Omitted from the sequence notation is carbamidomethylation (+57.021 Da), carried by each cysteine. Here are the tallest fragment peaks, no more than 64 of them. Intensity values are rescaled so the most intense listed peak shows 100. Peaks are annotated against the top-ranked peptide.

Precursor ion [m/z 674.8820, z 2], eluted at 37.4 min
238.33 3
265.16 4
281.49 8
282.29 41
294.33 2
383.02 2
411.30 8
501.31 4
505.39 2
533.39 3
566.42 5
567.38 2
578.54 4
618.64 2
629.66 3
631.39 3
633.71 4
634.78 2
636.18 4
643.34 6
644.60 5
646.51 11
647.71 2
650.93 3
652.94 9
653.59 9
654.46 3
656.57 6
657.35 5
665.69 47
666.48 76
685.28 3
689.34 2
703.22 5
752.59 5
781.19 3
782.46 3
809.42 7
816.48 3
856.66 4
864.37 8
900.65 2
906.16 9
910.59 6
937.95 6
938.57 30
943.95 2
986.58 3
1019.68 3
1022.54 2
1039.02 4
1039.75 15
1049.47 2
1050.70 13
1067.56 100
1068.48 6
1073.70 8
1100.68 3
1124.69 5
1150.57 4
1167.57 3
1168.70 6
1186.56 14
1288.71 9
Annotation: 265.16 y2-NH3, 282.29 y2, 411.30 y3, 505.39 a5, 533.39 b5, 646.51 b6, 665.69 prec-H2O++, 809.42 b7, 816.48 y6, 910.59 a8, 938.57 b8, 986.58 y8, 1039.75 a9, 1050.70 b9-NH3, 1067.56 b9, 1068.48 b9 isotope, 1073.70 y9, 1186.56 y10
Best candidate: R[Label:13C(6)]ISGLIYEETR[Label:13C(6)], 99%
Chemical formula: C46[13C]12H97N17O19
Precursor error: -4.1 ppm
Matched intensity: 55%
Backbone bonds with an ion: 8 of 10
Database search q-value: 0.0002
Precursor neutral mass: 1347.749 Da
Order not shown by the fragments: G4-L5, T10-R11

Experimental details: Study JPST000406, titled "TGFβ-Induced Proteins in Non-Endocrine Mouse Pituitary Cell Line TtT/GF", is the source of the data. Source species: Mus musculus. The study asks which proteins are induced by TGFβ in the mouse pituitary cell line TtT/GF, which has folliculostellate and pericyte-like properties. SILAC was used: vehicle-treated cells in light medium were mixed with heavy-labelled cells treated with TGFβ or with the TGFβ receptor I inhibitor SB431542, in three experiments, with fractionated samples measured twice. Sample conditions: strain: TtT/GF; material: cultured cells; silac mix: vehicle (light) and TGFβ (heavy); fraction: fraction 10. Enzyme used for proteolysis: trypsin. The data come from LTQ Orbitrap. Fragment masses are of low resolution, good to about 0.5 m/z.